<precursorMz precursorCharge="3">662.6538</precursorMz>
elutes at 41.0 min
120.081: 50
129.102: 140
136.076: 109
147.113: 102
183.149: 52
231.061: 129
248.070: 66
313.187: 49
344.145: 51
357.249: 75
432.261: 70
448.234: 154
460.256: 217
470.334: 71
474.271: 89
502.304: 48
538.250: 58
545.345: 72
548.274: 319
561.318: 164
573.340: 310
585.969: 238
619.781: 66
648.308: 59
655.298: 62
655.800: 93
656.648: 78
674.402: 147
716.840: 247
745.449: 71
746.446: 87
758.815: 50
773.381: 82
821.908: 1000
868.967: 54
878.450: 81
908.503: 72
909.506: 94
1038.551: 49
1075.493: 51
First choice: DDLPIHFC[Carbamidomethyl]DKC[Carbamidomethyl]DLPIK (99%)
Elemental formula: C87H136N22O27S2
Calculated mass: 1984.9387 Da
Order taken from the database: F7-D12, P14-I15
Peak labels:
120.081	immonium F
129.102	y1-H2O
147.113	y1
231.061	b2
344.145	b3
357.249	y3
470.334	y4
548.274	y13+++
585.969	y14+++
648.308	y10++
655.298	int(PIHFC[Carbamidomethyl])
656.648	parent-H2O+++
716.840	y11++
758.815	b12++
773.381	y12++
821.908	y13++
878.450	y14++
Apparently also in the isolation window: SC[Carbamidomethyl]EAKQQLEYALLIC[Carbamidomethyl]R/3 at m/z 661.33, with b2 248.070, y3 448.234, y4 561.318, y5 674.402, y7 908.503

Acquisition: The sample: run type: standard. Precursors were fragmented using HCD. No biological sample was used; the peptides were synthesised.